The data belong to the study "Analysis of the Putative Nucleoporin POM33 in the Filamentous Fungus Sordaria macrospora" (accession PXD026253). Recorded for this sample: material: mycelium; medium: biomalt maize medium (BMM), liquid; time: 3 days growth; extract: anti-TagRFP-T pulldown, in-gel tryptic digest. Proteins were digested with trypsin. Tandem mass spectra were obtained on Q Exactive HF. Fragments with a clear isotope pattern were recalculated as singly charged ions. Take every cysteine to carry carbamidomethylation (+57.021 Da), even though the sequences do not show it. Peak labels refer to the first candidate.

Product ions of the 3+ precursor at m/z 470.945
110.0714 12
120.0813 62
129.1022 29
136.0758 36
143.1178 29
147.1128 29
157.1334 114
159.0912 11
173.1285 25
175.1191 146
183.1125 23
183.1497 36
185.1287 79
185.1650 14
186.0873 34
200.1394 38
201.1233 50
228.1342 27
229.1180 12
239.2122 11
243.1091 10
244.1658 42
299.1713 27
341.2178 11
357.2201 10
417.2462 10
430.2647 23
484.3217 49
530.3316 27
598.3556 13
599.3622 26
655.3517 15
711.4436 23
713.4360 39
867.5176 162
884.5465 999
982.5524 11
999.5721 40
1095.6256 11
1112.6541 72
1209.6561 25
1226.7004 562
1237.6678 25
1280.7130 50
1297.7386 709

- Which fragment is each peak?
  y1 +R (175.1191); y4 +PLV (484.3217); y7 +PFR (884.5465); y8 +D (999.5721); y9 +L (1112.6541); y10 +N (1226.7004); y11 +A (1297.7386); b2 +IA (185.1287); b3 +N (299.1713); y7-NH3 (867.5176); y8-NH3 (982.5524); y9-NH3 (1095.6256); y11-NH3 (1280.7130); a2 (157.1334); int(AN) (186.0873); int(NL-CO) (200.1394); int(LD-CO) (201.1233); int(NL) (228.1342); int(LD) (229.1180); F immonium (120.0813)

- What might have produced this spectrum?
  IANLDPFRPLVR, very strong

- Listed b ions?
  b2 and b3.

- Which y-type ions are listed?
  y1, y4, y7, y8, y9, y10 and y11.